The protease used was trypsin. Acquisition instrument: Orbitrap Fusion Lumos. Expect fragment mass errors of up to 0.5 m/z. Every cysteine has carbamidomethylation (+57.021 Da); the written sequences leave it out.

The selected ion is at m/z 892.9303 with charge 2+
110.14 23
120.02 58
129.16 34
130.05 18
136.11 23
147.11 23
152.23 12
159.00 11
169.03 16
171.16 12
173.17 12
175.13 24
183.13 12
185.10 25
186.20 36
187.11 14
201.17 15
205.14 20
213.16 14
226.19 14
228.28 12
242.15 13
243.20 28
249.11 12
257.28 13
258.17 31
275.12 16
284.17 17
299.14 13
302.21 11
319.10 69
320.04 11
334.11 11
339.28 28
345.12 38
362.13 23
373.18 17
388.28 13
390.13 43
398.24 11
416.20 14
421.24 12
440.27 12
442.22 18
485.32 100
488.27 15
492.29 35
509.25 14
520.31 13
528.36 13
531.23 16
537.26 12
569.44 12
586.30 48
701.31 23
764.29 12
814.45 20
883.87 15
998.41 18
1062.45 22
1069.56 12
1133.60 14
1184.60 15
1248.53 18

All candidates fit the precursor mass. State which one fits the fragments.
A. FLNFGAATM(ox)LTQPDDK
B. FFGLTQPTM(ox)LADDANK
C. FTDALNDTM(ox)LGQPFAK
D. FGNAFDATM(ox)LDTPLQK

Option: D; peptide: FGNAFDATM(ox)LDTPLQK.

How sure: 0.99
Fragment assignments: {"y1-H2O": 129.16, "y1": 147.11, "b2": 205.14, "y2": 275.12, "b3": 319.10, "a4": 362.13, "b4-NH3": 373.18, "y3": 388.28, "b4": 390.13, "y4": 485.32, "a5": 509.25, "b5": 537.26, "y5": 586.30, "y6": 701.31, "y7": 814.45, "precursor-H2O++": 883.87, "y9": 1062.45, "y10": 1133.60, "y11": 1248.53}